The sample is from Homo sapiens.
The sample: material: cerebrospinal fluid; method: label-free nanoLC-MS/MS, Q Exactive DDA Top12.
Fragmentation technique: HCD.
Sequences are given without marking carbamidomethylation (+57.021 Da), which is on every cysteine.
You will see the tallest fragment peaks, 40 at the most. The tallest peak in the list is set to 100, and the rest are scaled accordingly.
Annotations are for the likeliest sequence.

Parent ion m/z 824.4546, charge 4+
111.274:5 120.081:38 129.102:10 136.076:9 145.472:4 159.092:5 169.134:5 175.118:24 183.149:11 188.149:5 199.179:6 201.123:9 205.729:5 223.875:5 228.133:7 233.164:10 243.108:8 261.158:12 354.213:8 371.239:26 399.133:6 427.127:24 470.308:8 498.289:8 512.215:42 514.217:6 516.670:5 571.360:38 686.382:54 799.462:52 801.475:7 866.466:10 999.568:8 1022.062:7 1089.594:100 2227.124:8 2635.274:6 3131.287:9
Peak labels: {"y1 +R": 175.118, "y3 +PV": 371.239, "y4 +V": 470.308, "y5 +T": 571.360, "y6 +D": 686.382, "y7 +L": 799.462, "b2 +FL": 261.158, "y3-NH3": 354.213, "a2": 233.164, "int TV": 201.123, "int LN": 228.133, "Imm-F": 120.081, "Imm-Y": 136.076}
First choice: FLLN[+0.9840]QQICPVLYHAGTVLLNSLLDTVPVR
Chance of being right: 30%
Not ruled out: FLLNQQICPVLYHAGTVLLN[+0.9840]SLLDTVPVR - 20%; FLLNQ[+0.9840]QICPVLYHAGTVLLNSLLDTVPVR - 20%; FLLNQQ[+0.9840]ICPVLYHAGTVLLNSLLDTVPVR - 20%
The fragments leave the site open.
From protein: Phospholipid transfer protein (PLTP, P55058) | Residues: 178-206 | Species: Homo sapiens